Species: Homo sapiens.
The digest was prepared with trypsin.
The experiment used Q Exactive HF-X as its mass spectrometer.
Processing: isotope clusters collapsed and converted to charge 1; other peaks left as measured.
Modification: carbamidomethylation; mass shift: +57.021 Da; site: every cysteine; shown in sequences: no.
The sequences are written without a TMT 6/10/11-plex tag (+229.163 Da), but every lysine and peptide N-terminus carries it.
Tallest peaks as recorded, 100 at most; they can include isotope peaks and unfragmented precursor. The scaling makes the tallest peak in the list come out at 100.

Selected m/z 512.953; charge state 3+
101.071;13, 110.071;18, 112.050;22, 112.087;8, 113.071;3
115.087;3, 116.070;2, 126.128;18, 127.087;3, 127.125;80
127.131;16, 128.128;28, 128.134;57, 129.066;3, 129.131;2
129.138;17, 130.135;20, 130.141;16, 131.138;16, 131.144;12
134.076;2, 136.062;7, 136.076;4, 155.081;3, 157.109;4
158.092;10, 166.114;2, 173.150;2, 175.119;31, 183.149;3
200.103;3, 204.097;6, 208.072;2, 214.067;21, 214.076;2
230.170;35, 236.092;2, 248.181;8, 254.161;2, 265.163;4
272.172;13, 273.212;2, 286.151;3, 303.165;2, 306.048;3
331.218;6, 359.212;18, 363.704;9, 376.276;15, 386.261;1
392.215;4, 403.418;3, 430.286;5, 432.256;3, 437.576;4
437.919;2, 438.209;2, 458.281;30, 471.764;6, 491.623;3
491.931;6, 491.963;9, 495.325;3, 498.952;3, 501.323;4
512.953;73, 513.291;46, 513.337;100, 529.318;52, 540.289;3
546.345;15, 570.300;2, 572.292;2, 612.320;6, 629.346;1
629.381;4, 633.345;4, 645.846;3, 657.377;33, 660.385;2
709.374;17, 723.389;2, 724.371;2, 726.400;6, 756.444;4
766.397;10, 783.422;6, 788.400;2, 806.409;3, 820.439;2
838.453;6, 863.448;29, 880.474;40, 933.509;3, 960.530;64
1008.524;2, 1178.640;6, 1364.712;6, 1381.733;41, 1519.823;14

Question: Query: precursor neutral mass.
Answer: Using (m/z − 1.00728) × 3, the mass is 1535.837 Da.

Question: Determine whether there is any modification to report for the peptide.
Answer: No.

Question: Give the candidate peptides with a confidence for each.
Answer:
  EVAQPGPSNRPR (99%)

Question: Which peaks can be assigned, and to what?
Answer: 101.071 imm Q; 112.087 imm R-17; 126.128 reporter ion; 127.087 internal-PG-28; 127.125 reporter ion; 127.131 reporter ion; 128.128 reporter ion; 128.134 reporter ion; 129.131 reporter ion; 129.138 reporter ion; 130.135 reporter ion; 130.141 reporter ion; 131.138 reporter ion; 131.144 reporter ion; 155.081 internal-PG; 157.109 y(1)-18; 158.092 y(1)-17; 175.119 y(1); 200.103 internal-AQ; 230.170 intact tag; 254.161 y(2)-18; 272.172 y(2); 331.218 a(1); 359.212 b(1); 363.704 y(6)^2; 392.215 y(7)^2; 430.286 a(2); 458.281 b(2); 501.323 a(3); 512.953 precursor^3; 513.291 precursor^3 M+1; 529.318 b(3); 540.289 y(10)^2; 612.320 y(5)-17; 629.346 y(5); 629.381 a(4); 633.345 b(10)^2; 657.377 b(4); 709.374 y(6)-17; 726.400 y(6); 766.397 y(7)-17; 783.422 y(7); 863.448 y(8)-17; 880.474 y(8); 1008.524 y(9); 1178.640 y(11)

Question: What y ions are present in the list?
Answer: y1, y2, y5, y6, y7, y8, y9, y10 and y11.

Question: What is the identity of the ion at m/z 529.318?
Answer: m/z 529.318 is identified as b(3), representing the first 3 residues (EVA), charge 1+.